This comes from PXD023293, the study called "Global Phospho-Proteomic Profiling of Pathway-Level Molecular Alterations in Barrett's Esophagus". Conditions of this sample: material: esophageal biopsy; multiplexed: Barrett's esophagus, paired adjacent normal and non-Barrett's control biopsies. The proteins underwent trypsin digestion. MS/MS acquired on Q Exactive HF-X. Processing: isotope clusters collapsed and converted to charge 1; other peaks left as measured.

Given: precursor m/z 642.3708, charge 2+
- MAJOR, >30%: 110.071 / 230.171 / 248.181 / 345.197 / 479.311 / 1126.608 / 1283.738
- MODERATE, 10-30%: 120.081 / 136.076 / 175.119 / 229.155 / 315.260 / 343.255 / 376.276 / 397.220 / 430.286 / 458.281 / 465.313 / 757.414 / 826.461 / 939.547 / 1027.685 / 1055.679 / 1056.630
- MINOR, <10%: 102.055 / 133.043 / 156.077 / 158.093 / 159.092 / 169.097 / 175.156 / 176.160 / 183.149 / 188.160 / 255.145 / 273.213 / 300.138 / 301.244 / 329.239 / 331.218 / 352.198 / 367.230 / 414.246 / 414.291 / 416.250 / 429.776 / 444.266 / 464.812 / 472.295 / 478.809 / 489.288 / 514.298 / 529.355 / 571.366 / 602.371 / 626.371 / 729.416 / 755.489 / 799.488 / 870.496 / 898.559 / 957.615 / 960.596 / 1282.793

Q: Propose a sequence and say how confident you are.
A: {"[+229.1629]-DIPAMLPAAR": "confident"}

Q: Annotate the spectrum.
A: 230.171 cleaved tag, 1283.738 prec, 345.197 b1, 175.119 y1, 826.461 y8, 430.286 a2, 939.547 y9, 757.414 b5, 458.281 b2, 397.220 y4-NH3, 626.371 b4, 870.496 b6, 414.246 y4, 300.138 int PAM, 729.416 a5, 158.093 y1-NH3

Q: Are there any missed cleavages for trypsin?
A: Missed sites: 0.

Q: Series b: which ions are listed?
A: b1, b2, b4, b5 and b6.

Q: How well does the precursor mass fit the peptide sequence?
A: Calculated m/z 642.3708 implies an error of 0.0 ppm.

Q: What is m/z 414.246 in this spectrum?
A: m/z 414.246 = y4; the last 4 residues (PAAR), charge 1+.